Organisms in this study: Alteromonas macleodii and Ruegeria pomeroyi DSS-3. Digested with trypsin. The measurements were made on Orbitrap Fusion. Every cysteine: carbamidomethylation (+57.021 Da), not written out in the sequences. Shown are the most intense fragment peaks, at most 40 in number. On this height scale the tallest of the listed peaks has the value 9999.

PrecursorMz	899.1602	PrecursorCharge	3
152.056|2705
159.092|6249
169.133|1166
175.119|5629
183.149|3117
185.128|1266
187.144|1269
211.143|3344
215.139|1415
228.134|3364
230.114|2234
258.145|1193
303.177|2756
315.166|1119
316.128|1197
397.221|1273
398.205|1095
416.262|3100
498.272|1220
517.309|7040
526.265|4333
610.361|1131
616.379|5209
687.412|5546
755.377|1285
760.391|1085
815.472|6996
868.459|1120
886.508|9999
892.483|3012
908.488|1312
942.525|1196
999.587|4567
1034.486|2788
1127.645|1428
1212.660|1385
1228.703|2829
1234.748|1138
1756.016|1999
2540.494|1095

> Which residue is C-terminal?
Arginine, written R.

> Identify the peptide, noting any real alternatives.
1) INSTLVNTVPLWETQLAQAVTIQR, 99%

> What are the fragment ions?
175.119: y1 +R
303.177: y2 +Q
416.262: y3 +I
517.309: y4 +T
616.379: y5 +V
687.412: y6 +A
815.472: y7 +Q
886.508: y8 +A
999.587: y9 +L
1127.645: y10 +Q
1228.703: y11 +T
228.134: b2 +IN
315.166: b3 +S
942.525: b9
398.205: b4-H2O
610.361: b6-H2O
183.149: internal PL-CO
185.128: internal LA
187.144: internal TL-CO
211.143: internal PL
215.139: internal TL
230.114: internal TQ
316.128: internal WE
397.221: internal PLW
526.265: internal PLWE
159.092: imm(W)

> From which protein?
Tellurite resistance protein (SPO2986, Q5LP64, Ruegeria pomeroyi), residues 263 to 286.